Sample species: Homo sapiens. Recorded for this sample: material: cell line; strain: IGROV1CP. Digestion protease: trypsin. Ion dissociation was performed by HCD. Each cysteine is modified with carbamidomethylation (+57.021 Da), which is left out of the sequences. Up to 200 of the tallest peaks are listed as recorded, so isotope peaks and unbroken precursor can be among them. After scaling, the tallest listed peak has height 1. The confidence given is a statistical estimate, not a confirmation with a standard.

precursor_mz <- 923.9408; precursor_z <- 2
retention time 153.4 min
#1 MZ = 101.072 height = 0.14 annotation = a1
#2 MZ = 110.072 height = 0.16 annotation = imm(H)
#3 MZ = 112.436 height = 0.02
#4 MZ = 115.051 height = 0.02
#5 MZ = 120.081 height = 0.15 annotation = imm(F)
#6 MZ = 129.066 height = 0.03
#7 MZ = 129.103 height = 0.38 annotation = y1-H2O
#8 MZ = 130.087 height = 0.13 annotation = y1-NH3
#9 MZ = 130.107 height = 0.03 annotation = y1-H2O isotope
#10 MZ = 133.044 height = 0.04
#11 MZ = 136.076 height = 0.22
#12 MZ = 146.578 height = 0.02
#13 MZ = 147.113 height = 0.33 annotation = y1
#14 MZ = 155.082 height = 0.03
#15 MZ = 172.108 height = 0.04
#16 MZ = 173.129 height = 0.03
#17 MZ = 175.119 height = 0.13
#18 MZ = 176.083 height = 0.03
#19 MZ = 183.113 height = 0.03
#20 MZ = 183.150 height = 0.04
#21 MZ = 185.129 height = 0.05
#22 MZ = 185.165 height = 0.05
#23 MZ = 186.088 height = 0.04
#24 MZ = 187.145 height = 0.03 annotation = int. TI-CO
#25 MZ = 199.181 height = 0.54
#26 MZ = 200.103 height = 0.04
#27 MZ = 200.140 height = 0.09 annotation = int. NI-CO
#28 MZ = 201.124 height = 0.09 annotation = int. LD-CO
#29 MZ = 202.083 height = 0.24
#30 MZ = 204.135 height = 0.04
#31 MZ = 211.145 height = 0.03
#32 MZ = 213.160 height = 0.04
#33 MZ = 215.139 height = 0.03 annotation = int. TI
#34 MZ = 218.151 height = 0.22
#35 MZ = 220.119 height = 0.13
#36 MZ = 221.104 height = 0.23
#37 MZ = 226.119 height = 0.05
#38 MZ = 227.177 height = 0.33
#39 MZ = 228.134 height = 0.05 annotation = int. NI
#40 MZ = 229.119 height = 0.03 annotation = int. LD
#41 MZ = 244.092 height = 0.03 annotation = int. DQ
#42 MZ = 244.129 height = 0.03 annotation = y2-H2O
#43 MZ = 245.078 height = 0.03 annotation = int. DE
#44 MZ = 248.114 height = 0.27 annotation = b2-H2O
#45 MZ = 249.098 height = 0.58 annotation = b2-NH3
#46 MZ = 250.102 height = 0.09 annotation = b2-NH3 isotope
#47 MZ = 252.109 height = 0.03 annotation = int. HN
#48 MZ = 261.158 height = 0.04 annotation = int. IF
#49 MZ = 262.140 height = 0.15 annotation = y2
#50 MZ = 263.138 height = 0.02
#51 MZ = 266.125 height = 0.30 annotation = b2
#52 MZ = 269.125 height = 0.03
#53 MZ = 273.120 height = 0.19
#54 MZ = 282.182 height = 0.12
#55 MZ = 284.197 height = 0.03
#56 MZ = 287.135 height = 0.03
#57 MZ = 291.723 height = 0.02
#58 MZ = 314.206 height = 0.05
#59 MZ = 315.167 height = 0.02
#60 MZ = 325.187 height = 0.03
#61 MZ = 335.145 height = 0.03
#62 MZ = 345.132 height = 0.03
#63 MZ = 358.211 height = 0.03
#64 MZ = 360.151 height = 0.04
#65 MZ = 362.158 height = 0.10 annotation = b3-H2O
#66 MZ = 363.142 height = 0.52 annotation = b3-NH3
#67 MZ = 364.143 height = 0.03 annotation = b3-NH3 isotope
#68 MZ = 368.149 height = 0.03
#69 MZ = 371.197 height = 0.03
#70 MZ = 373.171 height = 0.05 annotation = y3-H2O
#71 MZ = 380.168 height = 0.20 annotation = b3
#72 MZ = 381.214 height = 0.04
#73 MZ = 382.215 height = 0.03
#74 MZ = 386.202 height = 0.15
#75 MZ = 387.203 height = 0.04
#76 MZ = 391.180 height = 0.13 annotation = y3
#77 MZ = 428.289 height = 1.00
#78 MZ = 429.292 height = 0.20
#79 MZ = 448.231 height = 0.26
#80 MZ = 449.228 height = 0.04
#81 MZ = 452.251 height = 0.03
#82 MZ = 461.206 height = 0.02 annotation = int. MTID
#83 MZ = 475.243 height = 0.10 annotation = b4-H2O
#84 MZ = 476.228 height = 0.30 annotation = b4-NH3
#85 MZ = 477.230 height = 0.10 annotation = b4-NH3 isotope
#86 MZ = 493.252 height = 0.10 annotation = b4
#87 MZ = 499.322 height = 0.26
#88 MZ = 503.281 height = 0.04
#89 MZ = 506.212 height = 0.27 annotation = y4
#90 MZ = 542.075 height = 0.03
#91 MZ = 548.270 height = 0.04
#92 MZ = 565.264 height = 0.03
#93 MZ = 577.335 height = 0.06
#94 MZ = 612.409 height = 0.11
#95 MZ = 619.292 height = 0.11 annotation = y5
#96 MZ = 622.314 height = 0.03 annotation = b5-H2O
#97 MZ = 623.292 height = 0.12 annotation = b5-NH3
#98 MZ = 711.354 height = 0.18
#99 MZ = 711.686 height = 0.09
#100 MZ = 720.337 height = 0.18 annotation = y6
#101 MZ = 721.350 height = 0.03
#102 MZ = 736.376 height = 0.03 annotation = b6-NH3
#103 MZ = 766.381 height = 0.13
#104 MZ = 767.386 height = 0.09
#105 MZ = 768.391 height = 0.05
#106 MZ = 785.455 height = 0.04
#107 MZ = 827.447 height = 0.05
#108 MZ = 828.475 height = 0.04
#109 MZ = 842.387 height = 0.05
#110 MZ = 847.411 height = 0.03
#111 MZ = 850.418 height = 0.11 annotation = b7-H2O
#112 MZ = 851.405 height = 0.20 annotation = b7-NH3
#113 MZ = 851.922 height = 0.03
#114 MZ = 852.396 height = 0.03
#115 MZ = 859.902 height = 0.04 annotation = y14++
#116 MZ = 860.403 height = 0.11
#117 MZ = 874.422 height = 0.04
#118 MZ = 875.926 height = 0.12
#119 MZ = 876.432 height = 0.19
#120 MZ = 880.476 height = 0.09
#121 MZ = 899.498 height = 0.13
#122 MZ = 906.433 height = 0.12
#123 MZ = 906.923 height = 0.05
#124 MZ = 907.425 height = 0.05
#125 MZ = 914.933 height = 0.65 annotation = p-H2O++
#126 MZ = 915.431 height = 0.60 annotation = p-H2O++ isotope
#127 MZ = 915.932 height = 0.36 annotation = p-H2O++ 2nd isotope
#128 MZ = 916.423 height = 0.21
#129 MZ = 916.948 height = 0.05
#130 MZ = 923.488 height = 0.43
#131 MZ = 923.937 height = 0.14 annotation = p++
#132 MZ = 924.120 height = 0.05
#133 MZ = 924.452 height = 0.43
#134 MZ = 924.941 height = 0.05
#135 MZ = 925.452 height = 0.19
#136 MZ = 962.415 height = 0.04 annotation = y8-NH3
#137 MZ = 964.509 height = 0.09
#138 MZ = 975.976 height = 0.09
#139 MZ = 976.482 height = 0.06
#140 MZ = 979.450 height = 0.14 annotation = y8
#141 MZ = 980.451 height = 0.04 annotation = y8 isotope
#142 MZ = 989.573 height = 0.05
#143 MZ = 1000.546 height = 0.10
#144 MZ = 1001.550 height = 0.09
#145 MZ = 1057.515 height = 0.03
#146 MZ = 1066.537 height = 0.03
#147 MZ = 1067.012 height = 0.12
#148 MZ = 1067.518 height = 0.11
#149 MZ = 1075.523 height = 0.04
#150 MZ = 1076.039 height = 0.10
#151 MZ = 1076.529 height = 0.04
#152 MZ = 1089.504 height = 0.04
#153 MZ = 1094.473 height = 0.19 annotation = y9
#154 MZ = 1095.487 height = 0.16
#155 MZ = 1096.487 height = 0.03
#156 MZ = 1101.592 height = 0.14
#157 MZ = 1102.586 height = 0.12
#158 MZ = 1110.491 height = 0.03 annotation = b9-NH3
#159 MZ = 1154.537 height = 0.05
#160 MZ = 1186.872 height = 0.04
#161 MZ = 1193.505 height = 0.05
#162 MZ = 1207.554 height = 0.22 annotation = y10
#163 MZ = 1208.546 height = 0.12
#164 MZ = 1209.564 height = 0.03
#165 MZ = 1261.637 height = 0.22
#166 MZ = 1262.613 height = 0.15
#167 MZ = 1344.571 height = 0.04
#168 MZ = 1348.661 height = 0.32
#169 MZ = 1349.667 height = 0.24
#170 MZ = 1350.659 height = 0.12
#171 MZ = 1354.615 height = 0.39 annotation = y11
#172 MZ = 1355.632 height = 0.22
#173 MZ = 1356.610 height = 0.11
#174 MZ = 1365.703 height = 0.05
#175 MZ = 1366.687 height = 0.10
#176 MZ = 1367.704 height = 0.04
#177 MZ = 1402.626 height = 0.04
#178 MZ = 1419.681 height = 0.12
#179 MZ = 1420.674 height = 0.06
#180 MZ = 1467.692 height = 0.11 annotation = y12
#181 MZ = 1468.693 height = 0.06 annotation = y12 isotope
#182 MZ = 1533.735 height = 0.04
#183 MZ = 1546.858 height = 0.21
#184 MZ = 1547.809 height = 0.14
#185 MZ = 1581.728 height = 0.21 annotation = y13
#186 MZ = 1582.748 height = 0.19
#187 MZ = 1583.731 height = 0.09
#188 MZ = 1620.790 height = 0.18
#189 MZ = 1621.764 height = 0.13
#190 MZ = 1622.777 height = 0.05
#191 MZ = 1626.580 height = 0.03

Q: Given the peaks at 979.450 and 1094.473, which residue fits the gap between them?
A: Gap of 115.023 observed, consistent with residue mass 115.027 for aspartate (D).

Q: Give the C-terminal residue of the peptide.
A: Lysine [K].

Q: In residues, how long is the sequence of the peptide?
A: Number of residues: 15.

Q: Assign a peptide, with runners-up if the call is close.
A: {"QHNIFLDQMTIDEDK": "very strong"}